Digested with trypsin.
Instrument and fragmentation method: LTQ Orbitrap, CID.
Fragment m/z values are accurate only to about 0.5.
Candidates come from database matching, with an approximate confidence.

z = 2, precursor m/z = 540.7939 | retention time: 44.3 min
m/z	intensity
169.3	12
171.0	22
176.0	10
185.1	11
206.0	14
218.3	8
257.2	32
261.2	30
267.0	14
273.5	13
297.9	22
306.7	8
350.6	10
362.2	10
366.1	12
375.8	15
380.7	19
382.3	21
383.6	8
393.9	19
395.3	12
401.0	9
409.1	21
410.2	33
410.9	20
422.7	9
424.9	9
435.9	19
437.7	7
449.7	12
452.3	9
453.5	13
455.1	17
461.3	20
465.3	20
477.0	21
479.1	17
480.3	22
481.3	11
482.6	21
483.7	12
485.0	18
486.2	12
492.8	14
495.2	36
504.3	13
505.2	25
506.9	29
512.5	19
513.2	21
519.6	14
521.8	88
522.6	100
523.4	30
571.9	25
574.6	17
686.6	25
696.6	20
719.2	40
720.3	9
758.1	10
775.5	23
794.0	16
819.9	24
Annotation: 261.2 is y3, 362.2 is y4, 461.3 is y5, 719.2 is b6, 479.1 is a4, 720.3 is b6 isotope
Suggested sequence: (+42.01)-MYAVIVTGGK
Conf.: 0.90
Modified residues: acetylation on the N-terminus | Calculated monoisotopic mass: 1079.5685 Da | Precursor error: +4.4 ppm | Intensity explained: 10% | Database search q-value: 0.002 | Order taken from the database: M1-I5, G8-K10